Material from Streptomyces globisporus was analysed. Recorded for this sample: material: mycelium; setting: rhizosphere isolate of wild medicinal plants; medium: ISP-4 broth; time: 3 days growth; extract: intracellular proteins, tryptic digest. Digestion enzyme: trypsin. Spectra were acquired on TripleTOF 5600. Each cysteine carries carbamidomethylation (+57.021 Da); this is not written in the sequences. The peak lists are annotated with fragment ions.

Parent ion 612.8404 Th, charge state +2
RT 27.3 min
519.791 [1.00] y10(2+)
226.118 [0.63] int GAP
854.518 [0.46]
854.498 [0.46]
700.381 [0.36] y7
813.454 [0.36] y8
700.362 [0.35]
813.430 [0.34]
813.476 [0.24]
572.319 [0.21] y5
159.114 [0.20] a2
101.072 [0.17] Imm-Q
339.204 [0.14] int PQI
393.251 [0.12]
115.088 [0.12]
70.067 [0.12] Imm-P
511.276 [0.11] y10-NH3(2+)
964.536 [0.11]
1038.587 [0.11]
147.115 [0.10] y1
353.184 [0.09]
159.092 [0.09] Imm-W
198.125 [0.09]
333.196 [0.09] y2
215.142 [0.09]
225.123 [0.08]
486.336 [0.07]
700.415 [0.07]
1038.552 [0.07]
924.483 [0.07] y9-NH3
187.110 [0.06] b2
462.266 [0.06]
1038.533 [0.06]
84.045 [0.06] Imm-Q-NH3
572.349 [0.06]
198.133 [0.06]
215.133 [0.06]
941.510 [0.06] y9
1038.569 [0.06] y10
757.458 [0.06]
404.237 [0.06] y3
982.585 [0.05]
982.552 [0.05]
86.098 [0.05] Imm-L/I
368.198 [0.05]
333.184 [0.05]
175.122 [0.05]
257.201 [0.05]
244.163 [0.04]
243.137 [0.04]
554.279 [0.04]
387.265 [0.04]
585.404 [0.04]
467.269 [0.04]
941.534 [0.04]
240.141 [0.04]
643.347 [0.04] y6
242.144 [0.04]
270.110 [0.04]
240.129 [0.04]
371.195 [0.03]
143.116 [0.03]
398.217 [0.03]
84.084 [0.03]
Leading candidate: SVPQIGAPAAWK (confidence 99%)
Modified residues: none
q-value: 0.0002
Protein's organism: Streptomyces globisporus
Neutral mass: 1223.666 Da